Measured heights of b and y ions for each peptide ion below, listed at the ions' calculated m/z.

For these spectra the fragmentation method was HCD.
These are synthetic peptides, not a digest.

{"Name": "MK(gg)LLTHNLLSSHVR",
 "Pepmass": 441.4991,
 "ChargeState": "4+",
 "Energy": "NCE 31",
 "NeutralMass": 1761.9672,
 "peakList": [[175.119,0.14,"y1"],[206.127,0.19,"y3²⁺"],[249.643,0.10,"y4²⁺"],[274.187,0.26,"y2"],[293.159,0.09,"y5²⁺"],[349.701,0.09,"y6²⁺"],[354.865,0.17,"y9³⁺"],[374.186,0.07,"b2"],[388.548,0.09,"y10³⁺"],[406.243,0.08,"y7²⁺"],[411.246,0.32,"y3"],[419.734,0.09,"b6²⁺"],[426.242,0.10,"y11³⁺"],[463.264,0.12,"y8²⁺"],[463.937,0.24,"y12³⁺"],[476.755,0.16,"b7²⁺"],[487.270,0.07,"b3"],[498.278,0.29,"y4"],[531.794,0.31,"y9²⁺"],[533.297,0.13,"b8²⁺"],[544.650,0.07,"y13³⁺"],[582.318,0.33,"y10²⁺"],[585.310,1.00,"y5"],[589.839,0.02,"b9²⁺"],[600.354,0.04,"b4"],[638.860,0.26,"y11²⁺"],[695.402,0.20,"y12²⁺"],[698.394,0.46,"y6"],[701.401,0.05,"b5"],[811.478,0.13,"y7"],[838.460,0.01,"b6"],[925.521,0.19,"y8"],[952.503,0.01,"b7"],[1062.580,0.02,"y9"],[1065.587,0.01,"b8"],[1163.628,0.02,"y10"]]}

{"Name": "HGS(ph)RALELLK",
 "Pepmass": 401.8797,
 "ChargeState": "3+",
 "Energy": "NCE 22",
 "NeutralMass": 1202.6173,
 "peakList": [[147.113,0.54,"y1"],[195.088,0.02,"b2"],[259.597,0.09,"b4²⁺"],[260.197,0.06,"y2"],[295.116,0.10,"b5²⁺"],[351.658,0.11,"b6²⁺"],[373.281,0.07,"y3"],[416.179,0.88,"b7²⁺"],[421.777,0.07,"y7²⁺"],[472.721,1.00,"b8²⁺"],[502.324,0.06,"y4"],[529.263,0.14,"b9²⁺"],[533.786,0.06,"y9²⁺"],[615.408,0.06,"y5"],[686.445,0.04,"y6"],[831.351,0.14,"b7"],[944.435,0.15,"b8"]]}

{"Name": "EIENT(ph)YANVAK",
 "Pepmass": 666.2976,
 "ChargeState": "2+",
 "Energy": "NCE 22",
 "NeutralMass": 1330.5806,
 "peakList": [[147.113,0.32,"y1"],[218.150,0.69,"y2"],[243.134,0.42,"b2"],[317.218,0.26,"y3"],[372.177,0.13,"b3"],[431.261,0.49,"y4"],[480.713,0.26,"y8²⁺"],[502.298,0.95,"y5"],[545.234,1.00,"y9²⁺"],[601.776,0.19,"y10²⁺"],[665.362,0.50,"y6"],[846.376,0.22,"y7"],[960.419,0.73,"y8"],[1089.461,0.65,"y9"],[1114.445,0.07,"b9"]]}

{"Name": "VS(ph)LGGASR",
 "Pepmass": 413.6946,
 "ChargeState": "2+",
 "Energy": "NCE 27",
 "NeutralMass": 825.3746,
 "peakList": [[175.119,0.04,"y1"],[224.119,0.01,"y5²⁺"],[262.151,0.03,"y2"],[267.074,0.09,"b2"],[280.661,0.03,"y6²⁺"],[333.188,0.03,"y3"],[390.210,0.17,"y4"],[447.231,1.00,"y5"],[560.315,0.29,"y6"],[727.313,0.11,"y7"]]}

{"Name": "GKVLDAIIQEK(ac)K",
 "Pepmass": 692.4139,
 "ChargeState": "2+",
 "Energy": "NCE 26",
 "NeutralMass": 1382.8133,
 "peakList": [[147.113,0.11,"y1"],[186.124,0.66,"b2"],[285.192,0.45,"b3"],[317.218,0.24,"y2"],[398.276,0.33,"b4"],[446.261,0.17,"y3"],[513.303,0.37,"b5"],[574.320,0.29,"y4"],[584.340,0.15,"b6"],[599.856,0.01,"y10²⁺"],[619.361,0.02,"b11²⁺"],[663.903,0.06,"y11²⁺"],[687.404,0.58,"y5"],[697.424,0.27,"b7"],[800.488,0.34,"y6"],[810.508,0.19,"b8"],[871.525,0.57,"y7"],[938.567,0.08,"b9"],[986.552,0.85,"y8"],[1067.609,0.13,"b10"],[1099.636,1.00,"y9"],[1198.704,0.62,"y10"],[1237.715,0.11,"b11"]]}

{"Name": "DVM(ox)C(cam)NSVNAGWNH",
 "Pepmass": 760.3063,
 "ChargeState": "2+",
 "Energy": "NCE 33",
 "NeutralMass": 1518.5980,
 "peakList": [[156.077,1.00,"y1"],[215.103,0.40,"b2"],[270.120,0.58,"y2"],[362.138,0.49,"b3"],[456.199,0.18,"y3"],[513.220,0.57,"y4"],[522.169,0.03,"b4"],[584.258,0.35,"y5"],[653.259,0.10,"y11²⁺"],[698.300,0.58,"y6"],[723.244,0.06,"b6"],[797.369,0.19,"y7"],[884.401,0.27,"y8"],[998.444,0.19,"y9"],[1007.392,0.02,"b9"],[1158.474,0.16,"y10"],[1305.510,0.03,"y11"]]}

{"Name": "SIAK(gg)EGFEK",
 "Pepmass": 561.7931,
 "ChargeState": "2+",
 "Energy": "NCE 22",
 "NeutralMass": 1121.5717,
 "peakList": [[147.113,0.11,"y1"],[201.123,0.36,"b2"],[272.160,0.10,"b3"],[276.155,0.03,"y2"],[423.224,0.05,"y3"],[461.735,0.72,"y7²⁺"],[480.245,0.12,"y4"],[514.298,0.10,"b4"],[518.277,0.05,"y8²⁺"],[609.288,0.26,"y5"],[643.341,0.05,"b5"],[847.431,0.05,"b7"],[851.426,0.25,"y6"],[922.463,1.00,"y7"],[976.473,0.12,"b8"]]}

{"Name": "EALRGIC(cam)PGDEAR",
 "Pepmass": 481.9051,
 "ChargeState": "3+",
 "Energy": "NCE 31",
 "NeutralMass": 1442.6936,
 "peakList": [[175.119,0.07,"y1"],[201.087,0.02,"b2"],[246.156,0.13,"y2"],[322.654,0.29,"y6²⁺"],[375.199,0.15,"y3"],[402.669,0.03,"y7²⁺"],[490.226,0.11,"y4"],[527.294,0.02,"b5"],[547.247,0.28,"y5"],[565.772,0.03,"y10²⁺"],[640.378,0.12,"b6"],[644.300,1.00,"y6"],[657.833,0.06,"y12²⁺"],[800.408,0.07,"b7"],[804.331,0.07,"y7"]]}